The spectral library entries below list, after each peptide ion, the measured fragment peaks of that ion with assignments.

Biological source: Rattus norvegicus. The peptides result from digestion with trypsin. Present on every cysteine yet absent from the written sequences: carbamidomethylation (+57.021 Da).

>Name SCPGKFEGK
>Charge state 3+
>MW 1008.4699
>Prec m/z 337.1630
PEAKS
105.066 : 999
116.017 : 39
120.081 : 143 (imm F)
127.087 : 59
129.066 : 37
129.102 : 647 (y1-H2O)
130.086 : 126 (y1-NH3)
131.081 : 259
133.043 : 67 (imm C(cam))
136.075 : 29
141.102 : 39
147.112 : 83 (y1)
149.023 : 114
155.081 : 61
158.092 : 72
168.011 : 35
169.060 : 40
171.149 : 642
172.108 : 28
173.128 : 40
175.119 : 193
186.087 : 30
186.123 : 212 (y2-H2O)
187.107 : 30 (y2-NH3)
196.006 : 88
199.144 : 186
203.102 : 34
204.134 : 301 (y2)
213.033 : 143
220.075 : 104 (a2)
223.063 : 114
224.063 : 66
225.060 : 46
248.069 : 94 (b2)
249.123 : 34
255.144 : 30
259.140 : 82
272.171 : 41
276.167 : 32
277.118 : 59
283.176 : 77 (internal PGK)
297.155 : 29
315.165 : 146 (y3-H2O)
315.181 : 34
333.176 : 50 (y3)
333.191 : 38 (internal GKF)
342.177 : 30
360.187 : 53
372.704 : 29 (y7-H2O^2)
377.214 : 194
381.711 : 102 (y7^2)
412.233 : 33
430.243 : 44 (internal PGKF)
432.255 : 44
444.223 : 36
458.272 : 44
462.233 : 69 (y4-H2O)
476.282 : 724
480.244 : 134 (y4)
486.303 : 28
575.350 : 200
608.338 : 49 (y5)
647.348 : 35 (y6-H2O)
665.360 : 219 (y6)
END
Probability: 99%